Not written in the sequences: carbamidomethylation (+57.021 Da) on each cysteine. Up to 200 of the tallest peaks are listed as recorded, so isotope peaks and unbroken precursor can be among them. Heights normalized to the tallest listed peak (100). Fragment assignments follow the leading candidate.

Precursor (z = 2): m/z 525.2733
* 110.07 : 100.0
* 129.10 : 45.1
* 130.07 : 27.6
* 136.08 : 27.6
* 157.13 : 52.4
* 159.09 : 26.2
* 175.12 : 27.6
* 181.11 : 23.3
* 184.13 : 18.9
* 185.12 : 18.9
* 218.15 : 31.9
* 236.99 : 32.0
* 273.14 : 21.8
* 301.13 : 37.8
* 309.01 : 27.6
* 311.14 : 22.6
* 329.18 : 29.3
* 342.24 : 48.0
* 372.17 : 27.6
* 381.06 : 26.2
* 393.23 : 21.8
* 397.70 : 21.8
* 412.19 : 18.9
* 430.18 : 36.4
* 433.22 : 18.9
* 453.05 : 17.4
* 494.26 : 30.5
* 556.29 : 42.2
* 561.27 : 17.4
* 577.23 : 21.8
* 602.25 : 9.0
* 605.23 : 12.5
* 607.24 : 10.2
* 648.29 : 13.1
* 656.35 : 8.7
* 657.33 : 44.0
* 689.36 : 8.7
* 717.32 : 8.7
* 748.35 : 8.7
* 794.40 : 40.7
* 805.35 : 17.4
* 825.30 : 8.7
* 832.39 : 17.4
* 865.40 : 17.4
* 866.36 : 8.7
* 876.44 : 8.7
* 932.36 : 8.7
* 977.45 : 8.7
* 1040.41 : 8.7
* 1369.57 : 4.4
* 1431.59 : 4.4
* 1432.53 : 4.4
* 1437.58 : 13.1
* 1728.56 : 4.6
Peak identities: 110.07 (immonium H); 157.13 (a2); 129.10 (y1-H2O); 657.33 (y5); 556.29 (b5); 794.40 (y6); 218.15 (y2); 494.26 (y4); 329.18 (y3-H2O); 136.08 (immonium Y); 393.23 (b4); 397.70 (y6++); 433.22 (y7++); 832.39 (b7); 865.40 (y7)
Best match: ALAHYFEAK (0.99)
Mods: none | Formula: C50H72N12O13 | Theoretical neutral mass: 1048.5342 Da | Mass error: -2.0 ppm | Share of listed intensity explained: 44% | Cleavages seen: 5 of 8 | Observed mass: 1048.532 Da | Residues the ladder does not order: A1-L2, F6-E7, A8-K9

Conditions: Sample details: organism: Hordeum vulgare; strain: Golden Promise; material: embryo; extract: phosphopeptide enrichment (HAMMOC, titania). Proteolysis: trypsin. The measurements were made on TripleTOF 5600.